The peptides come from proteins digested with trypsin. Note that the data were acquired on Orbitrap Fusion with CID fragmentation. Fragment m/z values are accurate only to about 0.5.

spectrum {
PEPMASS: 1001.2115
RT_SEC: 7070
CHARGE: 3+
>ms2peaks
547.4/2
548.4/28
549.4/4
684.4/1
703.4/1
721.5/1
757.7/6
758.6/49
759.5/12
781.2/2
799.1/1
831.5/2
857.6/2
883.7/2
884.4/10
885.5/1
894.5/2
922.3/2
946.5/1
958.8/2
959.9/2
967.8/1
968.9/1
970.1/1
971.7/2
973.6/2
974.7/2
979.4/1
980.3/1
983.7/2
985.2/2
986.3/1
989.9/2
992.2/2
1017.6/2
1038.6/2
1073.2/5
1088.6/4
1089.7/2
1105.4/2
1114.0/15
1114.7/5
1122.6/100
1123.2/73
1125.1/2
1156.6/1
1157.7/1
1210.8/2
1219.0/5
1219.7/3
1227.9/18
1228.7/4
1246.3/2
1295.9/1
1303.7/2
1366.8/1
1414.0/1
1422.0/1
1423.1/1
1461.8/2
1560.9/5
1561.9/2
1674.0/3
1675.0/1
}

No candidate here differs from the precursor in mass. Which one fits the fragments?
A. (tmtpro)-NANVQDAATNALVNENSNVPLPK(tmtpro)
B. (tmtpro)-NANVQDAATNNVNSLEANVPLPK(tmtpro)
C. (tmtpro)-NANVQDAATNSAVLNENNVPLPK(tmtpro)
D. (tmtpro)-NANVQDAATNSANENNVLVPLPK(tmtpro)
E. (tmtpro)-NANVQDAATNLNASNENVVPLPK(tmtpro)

Option C: (tmtpro)-NANVQDAATNSAVLNENNVPLPK(tmtpro). A count of matched b and y ions gives 11 for A, 10 for B, 14 for C, 10 for D and 9 for E.

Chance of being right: 0.99
Ion assignments: y2 548.4, y4 758.6, b5 831.5, b8 1088.6, b10 1303.7, b12 1461.8, b13 1560.9, b14 1674.0, b18 2+ 1073.2, b19 2+ 1122.6, b21 2+ 1227.9, b19-H2O 2+ or b19-NH3 2+ 1114.0, y2 isotope 549.4, y4 isotope 759.5, b8 isotope 1089.7, b13 isotope 1561.9, b14 isotope 1675.0